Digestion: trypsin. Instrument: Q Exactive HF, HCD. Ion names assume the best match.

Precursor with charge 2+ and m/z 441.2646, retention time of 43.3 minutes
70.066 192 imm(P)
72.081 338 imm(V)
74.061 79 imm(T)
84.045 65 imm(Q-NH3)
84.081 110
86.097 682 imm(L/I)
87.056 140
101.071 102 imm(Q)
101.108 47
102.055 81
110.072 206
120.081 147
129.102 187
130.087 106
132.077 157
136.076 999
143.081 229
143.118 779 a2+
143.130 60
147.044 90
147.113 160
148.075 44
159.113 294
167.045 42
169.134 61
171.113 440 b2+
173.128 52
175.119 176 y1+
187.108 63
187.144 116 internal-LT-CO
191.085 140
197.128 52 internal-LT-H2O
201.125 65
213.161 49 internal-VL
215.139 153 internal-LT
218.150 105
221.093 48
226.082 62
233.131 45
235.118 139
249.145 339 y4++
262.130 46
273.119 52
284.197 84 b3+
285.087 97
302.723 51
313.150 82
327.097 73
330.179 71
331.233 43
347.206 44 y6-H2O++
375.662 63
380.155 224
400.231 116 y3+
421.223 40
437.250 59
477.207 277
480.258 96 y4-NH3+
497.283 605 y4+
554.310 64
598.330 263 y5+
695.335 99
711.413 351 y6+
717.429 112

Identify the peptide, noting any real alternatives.
AVLTPPQR, 0.98

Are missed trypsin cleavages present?
No, none.